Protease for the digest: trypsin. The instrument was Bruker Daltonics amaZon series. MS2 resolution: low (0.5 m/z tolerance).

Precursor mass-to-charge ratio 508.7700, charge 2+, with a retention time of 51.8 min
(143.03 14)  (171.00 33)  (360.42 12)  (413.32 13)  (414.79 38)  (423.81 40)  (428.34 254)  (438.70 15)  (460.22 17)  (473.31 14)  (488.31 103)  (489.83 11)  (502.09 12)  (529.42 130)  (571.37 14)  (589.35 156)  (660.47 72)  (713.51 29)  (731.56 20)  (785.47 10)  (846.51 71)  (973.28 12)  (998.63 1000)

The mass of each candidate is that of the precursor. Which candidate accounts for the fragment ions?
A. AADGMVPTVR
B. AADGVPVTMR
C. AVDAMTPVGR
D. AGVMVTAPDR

Candidate C, AVDAMTPVGR.

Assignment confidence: 99%
Peak annotations:
171.00 → b2
414.79 → y8-H2O^2+
423.81 → y8^2+
428.34 → y4
488.31 → b5
529.42 → y5
571.37 → b6-H2O
589.35 → b6
660.47 → y6
713.51 → y7-H2O
785.47 → b8
846.51 → y8